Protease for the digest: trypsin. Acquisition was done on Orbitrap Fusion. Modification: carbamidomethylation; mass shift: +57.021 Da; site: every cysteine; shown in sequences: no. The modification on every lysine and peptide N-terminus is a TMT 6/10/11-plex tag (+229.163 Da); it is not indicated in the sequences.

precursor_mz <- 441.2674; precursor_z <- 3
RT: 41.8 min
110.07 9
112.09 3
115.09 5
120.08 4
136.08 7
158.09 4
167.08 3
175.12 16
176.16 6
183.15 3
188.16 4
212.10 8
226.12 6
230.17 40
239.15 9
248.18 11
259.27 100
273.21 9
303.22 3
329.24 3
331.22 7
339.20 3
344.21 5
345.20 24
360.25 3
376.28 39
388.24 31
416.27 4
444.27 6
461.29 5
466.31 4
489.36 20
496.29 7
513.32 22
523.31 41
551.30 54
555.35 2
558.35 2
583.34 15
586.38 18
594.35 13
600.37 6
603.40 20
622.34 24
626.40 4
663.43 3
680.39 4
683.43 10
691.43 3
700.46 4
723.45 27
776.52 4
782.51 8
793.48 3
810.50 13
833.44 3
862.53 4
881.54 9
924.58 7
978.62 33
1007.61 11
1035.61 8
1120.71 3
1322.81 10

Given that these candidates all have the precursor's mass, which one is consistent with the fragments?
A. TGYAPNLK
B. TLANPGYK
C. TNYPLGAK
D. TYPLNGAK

A, sequence TGYAPNLK. Matching the b and y ions to the spectrum gives 10 for A, 3 for B, 3 for C and 3 for D.

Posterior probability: 99%
Interpreted peaks: 376.28 -> y1 | 489.36 -> y2 | 603.40 -> y3 | 700.46 -> y4 | 496.29 -> y7^2+ | 331.22 -> b1 | 388.24 -> b2 | 551.30 -> b3 | 622.34 -> b4 | 833.44 -> b6 | 586.38 -> y3-17 | 683.43 -> y4-17 | 303.22 -> a1 | 360.25 -> a2 | 523.31 -> a3 | 594.35 -> a4 | 136.08 -> immonium Y | 230.17 -> whole tag